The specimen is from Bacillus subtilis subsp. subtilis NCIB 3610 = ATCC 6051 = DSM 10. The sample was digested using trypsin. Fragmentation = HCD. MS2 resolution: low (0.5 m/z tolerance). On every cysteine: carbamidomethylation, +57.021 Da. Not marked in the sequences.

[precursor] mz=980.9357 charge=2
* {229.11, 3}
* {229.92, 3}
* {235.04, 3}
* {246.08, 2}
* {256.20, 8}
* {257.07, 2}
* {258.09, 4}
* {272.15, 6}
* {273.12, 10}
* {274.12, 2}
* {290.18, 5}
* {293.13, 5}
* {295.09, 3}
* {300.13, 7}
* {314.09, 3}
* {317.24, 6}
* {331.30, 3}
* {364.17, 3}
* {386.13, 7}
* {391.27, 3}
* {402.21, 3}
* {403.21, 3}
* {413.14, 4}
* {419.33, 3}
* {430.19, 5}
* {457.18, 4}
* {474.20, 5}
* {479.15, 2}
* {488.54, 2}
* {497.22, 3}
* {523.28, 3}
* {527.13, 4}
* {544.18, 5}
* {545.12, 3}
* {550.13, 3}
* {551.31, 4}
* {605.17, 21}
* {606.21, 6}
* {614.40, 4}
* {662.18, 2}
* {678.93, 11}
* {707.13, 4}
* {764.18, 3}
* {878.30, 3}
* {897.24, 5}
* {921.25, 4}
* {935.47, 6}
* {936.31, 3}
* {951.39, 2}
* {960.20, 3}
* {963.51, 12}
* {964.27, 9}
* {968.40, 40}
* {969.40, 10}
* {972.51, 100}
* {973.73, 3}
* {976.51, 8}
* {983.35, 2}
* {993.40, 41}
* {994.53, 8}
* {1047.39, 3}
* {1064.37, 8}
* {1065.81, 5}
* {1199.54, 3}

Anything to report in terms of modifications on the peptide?
Nope.

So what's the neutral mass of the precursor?
The calculation (m/z − 1.00728) × 2 returns 1959.857 Da.

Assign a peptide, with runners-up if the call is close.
{"RCLNYGNDAYEMALDR": "99%"}

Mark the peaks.
y2 290.18
y3 403.21
y4 474.20
y5 605.17
y7 897.24
y8 968.40
b2 317.24
b3 430.19
b4 544.18
b7 878.30
b8 993.40
b9 1064.37
b11^2 678.93
y2-H2O 272.15
y2-NH3 273.12
y3-NH3 386.13
y4-NH3 457.18
y8-NH3 951.39
b2-NH3 300.13
b3-NH3 413.14
b4-NH3 527.13
b9-NH3 1047.39
a3 402.21
y5 iso1 606.21
y8 iso1 969.40
b8 iso1 994.53

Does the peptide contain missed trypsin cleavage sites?
1 missed, following R1.

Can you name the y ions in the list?
y2, y3, y4, y5, y7 and y8.

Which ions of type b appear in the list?
b2, b3, b4, b7, b8, b9 and b11.

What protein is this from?
Uncharacterized protein YerC (yerC, Q7BVT7), residues 78 to 93.